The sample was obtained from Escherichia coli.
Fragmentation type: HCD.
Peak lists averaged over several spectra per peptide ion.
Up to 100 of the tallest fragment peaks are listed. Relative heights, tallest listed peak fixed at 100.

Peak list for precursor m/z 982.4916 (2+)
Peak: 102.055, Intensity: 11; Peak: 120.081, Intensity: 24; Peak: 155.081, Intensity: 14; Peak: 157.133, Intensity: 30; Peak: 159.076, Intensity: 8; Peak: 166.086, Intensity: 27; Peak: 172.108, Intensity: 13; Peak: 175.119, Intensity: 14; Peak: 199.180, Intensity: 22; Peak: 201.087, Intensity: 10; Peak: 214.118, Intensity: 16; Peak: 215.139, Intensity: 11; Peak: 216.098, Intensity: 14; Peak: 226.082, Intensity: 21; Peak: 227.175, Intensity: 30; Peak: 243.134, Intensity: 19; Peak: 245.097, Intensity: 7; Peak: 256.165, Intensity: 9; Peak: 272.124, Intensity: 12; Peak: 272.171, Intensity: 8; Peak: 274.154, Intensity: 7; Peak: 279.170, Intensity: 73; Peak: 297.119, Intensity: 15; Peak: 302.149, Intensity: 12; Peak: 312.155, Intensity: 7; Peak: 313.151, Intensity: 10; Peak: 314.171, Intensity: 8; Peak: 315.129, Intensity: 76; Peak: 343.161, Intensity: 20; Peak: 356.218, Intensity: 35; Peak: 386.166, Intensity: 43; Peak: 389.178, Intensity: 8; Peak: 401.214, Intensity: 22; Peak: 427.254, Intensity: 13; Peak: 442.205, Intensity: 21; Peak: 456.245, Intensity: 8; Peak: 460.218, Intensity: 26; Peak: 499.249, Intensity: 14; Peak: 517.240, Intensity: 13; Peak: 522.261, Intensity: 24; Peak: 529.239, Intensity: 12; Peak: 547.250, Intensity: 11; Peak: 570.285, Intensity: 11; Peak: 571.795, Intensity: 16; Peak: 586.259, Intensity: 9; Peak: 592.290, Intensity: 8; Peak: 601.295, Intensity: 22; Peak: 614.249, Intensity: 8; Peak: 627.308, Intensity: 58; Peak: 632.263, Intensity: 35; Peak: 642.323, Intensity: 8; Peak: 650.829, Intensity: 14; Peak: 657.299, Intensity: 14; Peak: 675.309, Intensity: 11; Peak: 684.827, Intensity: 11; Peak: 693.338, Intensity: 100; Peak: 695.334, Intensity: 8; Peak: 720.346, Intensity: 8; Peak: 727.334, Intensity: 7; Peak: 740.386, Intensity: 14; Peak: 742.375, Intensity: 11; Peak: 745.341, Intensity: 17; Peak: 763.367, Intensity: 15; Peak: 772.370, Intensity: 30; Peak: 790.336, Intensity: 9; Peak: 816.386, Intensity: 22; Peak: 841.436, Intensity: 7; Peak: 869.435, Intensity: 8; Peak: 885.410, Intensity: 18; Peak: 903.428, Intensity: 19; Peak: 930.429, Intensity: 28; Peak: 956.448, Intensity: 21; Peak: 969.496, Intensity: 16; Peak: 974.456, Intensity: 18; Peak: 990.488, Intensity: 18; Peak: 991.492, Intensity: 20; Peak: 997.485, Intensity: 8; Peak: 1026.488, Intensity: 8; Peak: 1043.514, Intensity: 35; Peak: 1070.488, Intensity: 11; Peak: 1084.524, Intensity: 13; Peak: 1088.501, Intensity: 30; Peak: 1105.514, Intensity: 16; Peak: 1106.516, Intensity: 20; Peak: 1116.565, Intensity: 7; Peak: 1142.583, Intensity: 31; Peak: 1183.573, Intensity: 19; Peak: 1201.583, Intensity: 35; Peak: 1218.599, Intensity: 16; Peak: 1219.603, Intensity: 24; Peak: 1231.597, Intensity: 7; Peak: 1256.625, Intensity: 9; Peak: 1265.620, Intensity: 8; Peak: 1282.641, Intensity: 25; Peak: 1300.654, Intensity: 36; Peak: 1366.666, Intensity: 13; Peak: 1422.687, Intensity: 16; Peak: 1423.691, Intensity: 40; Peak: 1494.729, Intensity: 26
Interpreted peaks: y1 (166.086) | y2 (279.170) | b2 (159.076) | b4 (313.151) | b5 (460.218) | b6 (547.250) | b8 (675.309) | b9 (790.336) | b10 (903.428) | b11 (974.456) | b12 (1088.501) | b13 (1201.583) | b14 (1300.654) | b5-H2O (442.205) | b6-H2O (529.239) | b7-H2O (586.259) | b8-H2O (657.299) | b10-H2O (885.410) | b11-H2O (956.448) | b12-H2O (1070.488) | b13-H2O (1183.573) | b14-H2O (1282.641) | SGA internal (216.098) | AAL internal (256.165) | EAA internal (272.124) | NEA-H2O internal (297.119) | PGF internal (302.149) | NEA internal (315.129) | VNE internal (343.161) | NEAA internal (386.166) | PGFS internal (389.178) | LVNE internal (456.245) | PGFSGA internal (517.240) | immonium E (102.055) | immonium F (120.081)
Best candidate: GTPGFSGADLANLVNEAALF
Match probability: 99%
Close rivals: none found
Molecular formula: C88H134N22O29
Intensity explained: 38%
Stretches of unproven order: G1-T2, P3-G4, G7-A8, N15-A18